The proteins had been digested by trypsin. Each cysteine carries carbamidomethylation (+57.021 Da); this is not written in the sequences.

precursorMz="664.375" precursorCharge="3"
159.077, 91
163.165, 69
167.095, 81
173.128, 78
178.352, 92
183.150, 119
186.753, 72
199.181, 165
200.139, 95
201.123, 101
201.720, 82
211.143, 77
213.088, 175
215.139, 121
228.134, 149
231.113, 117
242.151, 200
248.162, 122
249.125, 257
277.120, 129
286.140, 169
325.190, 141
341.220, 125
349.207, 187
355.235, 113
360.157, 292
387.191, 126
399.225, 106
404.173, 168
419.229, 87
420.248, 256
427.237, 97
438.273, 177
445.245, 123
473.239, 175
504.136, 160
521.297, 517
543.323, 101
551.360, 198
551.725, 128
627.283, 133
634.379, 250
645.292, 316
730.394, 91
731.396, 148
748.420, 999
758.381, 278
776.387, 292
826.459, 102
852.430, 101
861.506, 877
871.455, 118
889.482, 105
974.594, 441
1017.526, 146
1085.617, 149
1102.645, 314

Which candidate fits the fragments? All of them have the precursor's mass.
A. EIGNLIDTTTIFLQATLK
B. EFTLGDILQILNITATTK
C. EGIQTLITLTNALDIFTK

EFTLGDILQILNITATTK, labeled B. Matched b and y ions by option: 0 for A, 13 for B and 1 for C.

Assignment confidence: 99%
Marked peaks: y2 248.16; y3 349.21; y4 420.25; y5 521.30; y6 634.38; y7 748.42; y8 861.51; y9 974.59; y10 1102.65; b2 277.12; b7 776.39; b8 889.48; b9 1017.53; y7-17 731.40; y10-17 1085.62; y10-17^2 543.32; b3-18 360.16; b4-18 473.24; b6-18 645.29; b7-18 758.38; b8-18 871.46; a2 249.13; internal LN-28 200.14; internal TL 215.14; internal LN 228.13; internal LQ 242.15; internal LGD 286.14; internal ILN 341.22; internal ILQ 355.24; internal TLGD 387.19; internal LGDI 399.23; internal FTLG 419.23